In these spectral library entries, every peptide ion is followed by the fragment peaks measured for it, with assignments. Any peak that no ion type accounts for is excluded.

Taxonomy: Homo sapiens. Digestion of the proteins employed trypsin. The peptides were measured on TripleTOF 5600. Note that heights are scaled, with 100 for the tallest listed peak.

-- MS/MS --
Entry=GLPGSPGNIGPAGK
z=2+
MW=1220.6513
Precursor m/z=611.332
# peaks
143.117/8 [a2]
155.081/16 [internal PG]
204.133/10 [y2]
224.104/9 [internal PGS-H2O]
242.113/32 [internal PGS]
269.126/7 [internal PGN]
372.224/14 [y4]
405.735/6 [y9++]
429.248/38 [y5]
440.244/8 [y10-H2O++]
517.279/10 [y12-H2O++]
526.282/100 [y12++]
656.375/6 [y7]
713.400/11 [y8]
810.452/94 [y9]
897.482/14 [y10]
954.490/13 [y11]
1051.560/19 [y12]
Est. probability: 0.99

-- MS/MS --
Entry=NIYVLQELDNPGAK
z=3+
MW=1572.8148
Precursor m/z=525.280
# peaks
86.096/70 [immonium L/I]
200.143/70 [a2]
228.134/52 [b2]
372.231/74 [y4]
486.270/56 [y5]
490.273/100 [b4]
575.358/53 [a5]
601.307/92 [y6]
603.344/58 [b5]
714.385/61 [y7]
826.411/26 [y8-NH3]
843.433/48 [y8]
971.477/31 [y9]
1084.547/43 [y10]
Est. probability: 0.99

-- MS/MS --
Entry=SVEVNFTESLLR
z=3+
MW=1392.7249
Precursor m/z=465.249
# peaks
86.099/32 [immonium L/I]
120.083/86 [immonium F]
159.111/38 [a2]
201.126/35 [internal SL]
288.204/27 [y2]
316.156/24 [b3]
488.321/43 [y4]
529.255/16 [b5]
599.356/24 [y5-H2O]
617.351/100 [y5]
700.398/17 [y6-H2O]
718.414/58 [y6]
961.518/19 [y8-H2O]
Est. probability: 0.99